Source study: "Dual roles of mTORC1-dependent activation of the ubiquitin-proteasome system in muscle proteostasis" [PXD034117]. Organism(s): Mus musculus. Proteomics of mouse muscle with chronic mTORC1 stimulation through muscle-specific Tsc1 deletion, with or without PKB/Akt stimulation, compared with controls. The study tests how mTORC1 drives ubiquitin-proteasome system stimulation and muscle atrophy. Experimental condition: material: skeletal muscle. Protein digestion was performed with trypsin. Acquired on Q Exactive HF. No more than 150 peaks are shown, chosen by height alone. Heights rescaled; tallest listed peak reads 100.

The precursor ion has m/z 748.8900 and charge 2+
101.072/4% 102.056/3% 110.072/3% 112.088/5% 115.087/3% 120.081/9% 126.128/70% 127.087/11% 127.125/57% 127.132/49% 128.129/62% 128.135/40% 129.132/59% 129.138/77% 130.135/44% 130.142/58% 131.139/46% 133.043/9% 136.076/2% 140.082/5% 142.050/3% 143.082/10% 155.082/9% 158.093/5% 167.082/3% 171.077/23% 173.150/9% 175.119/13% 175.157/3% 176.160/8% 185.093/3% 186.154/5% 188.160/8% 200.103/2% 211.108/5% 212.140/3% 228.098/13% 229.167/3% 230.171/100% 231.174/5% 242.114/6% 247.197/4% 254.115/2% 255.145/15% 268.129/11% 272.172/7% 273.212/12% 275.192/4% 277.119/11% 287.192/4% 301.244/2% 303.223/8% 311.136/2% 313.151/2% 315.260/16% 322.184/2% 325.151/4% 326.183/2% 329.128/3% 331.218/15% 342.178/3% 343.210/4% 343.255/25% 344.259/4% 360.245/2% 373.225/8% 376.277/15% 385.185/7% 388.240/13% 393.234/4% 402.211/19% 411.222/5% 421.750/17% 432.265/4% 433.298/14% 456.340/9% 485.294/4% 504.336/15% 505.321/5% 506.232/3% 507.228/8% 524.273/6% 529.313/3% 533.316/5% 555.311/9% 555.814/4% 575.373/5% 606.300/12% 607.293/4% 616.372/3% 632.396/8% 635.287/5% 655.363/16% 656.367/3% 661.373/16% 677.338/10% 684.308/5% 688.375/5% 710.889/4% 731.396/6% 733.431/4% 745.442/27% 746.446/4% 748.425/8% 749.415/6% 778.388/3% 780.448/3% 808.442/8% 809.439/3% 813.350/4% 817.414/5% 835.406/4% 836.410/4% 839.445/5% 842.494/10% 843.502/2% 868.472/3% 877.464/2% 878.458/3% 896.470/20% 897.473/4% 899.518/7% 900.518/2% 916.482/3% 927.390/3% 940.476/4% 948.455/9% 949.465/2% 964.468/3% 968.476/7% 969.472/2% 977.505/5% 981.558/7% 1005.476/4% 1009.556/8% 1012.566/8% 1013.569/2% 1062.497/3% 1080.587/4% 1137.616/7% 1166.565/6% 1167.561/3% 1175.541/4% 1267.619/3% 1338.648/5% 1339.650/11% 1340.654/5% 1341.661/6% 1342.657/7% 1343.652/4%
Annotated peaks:
imm. Q: 101.07
imm. R-NH3: 112.09
imm. F: 120.08
reporter ion: 126.13
reporter ion: 127.13
reporter ion: 127.13
reporter ion: 128.13
reporter ion: 128.14
reporter ion: 129.13
reporter ion: 129.14
reporter ion: 130.14
reporter ion: 130.14
reporter ion: 131.14
imm. C(cam): 133.04
y1-NH3: 158.09
y1: 175.12
tag ion: 230.17
tag ion M+1: 231.17
y2-NH3: 255.15
y2: 272.17
a1: 303.22
y3-NH3: 326.18
b1: 331.22
y3: 343.21
b2: 432.27
a3: 505.32
y5: 529.31
b3: 533.32
b4: 661.37
a5: 780.45
b5: 808.44
b5 M+1: 809.44
a6: 940.48
y8: 964.47
b6: 968.48
b6 M+1: 969.47
y10: 1166.57
y10 M+1: 1167.56
ID: (tmt)-TTTQFC(cam)VSAPR
Confidence: 90%
Formula: C61[13C]4H106N17[15N]O20S
Monoisotopic mass: 1495.7656 Da
Mass error: -0.1 ppm
Protein match: Obscurin (Obscn, A2AAJ9)
Species: Mus musculus
Neutral mass: 1495.765 Da